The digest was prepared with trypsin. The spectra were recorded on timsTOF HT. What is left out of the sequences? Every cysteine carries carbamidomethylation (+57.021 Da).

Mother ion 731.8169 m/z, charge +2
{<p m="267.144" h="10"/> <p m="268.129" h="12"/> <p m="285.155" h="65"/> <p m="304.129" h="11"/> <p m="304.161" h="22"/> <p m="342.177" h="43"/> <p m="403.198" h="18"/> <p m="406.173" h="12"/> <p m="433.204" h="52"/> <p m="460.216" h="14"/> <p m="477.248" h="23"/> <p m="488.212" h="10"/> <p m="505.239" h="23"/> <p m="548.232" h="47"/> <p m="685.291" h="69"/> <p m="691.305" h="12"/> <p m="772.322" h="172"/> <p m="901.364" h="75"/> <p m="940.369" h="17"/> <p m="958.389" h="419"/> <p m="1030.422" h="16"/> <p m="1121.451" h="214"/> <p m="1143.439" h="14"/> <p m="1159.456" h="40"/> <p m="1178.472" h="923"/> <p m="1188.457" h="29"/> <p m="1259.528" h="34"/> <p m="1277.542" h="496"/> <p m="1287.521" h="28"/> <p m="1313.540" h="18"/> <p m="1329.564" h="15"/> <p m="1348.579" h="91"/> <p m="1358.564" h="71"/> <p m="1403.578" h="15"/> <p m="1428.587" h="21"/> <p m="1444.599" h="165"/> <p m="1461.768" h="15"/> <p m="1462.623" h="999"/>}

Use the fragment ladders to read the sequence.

Precursor: m/z 731.8169; charge: 2+; neutral mass: 1461.619 Da.

y-ion series, C-terminus onward, starting at 19.018 (water plus a proton):
y2 304.161: +285.143 = perhaps E + R, or V + W (order unknown)
y3 433.204: +129.043 = E
y4 548.232: +115.028 = D
y5 685.291: +137.059 = H
y6 772.322: +87.031 = S
y7 901.364: +129.042 = E
y8 958.389: +57.025 = G
y9 1121.451: +163.062 = Y
y10 1178.472: +57.021 = G
y11 1277.542: +99.070 = V
y12 1348.579: +71.037 = A
Last y ion to whole peptide (MH+): 114.05 = N

b ions read from the N-terminal end; the starting point is a proton (1.007):
b ion 285.155: +284.148 = perhaps Q + R (order unknown)
b ion 342.177: +57.022 = G
b ion 505.239: +163.062 = Y
b ion 691.305: +186.066 = perhaps W, or A + D, or E + G (order unknown)
b ion 1030.422: +339.117 = residues left unassigned
b ion 1159.456: +129.034 = E
The whole peptide (MH+ - H2O) lies 285.16 above the last b ion, matching perhaps E + R, or V + W (order unknown)

From these steps alone: NAVGYGESHDE<gap 285.143>.

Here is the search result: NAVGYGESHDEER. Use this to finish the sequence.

ER weighs 285.144, for the gap of 285.143.
Calculated mass 1461.612 Da; observed 1461.619 Da.

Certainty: 99%
Interpreted peaks:
- b(3)-H2O, 267.144
- b(3)-NH3, 268.129
- b(3), 285.155
- y(2), 304.161
- b(4), 342.177
- y(3), 433.204
- a(5), 477.248
- b(5)-NH3, 488.212
- b(5), 505.239
- y(4), 548.232
- y(5), 685.291
- b(7), 691.305
- y(6), 772.322
- y(7), 901.364
- y(8)-H2O, 940.369
- y(8), 958.389
- b(10), 1030.422
- y(9), 1121.451
- b(11), 1159.456
- y(10), 1178.472
- y(11)-H2O, 1259.528
- y(11), 1277.542
- y(12), 1348.579
- precursor, 1462.623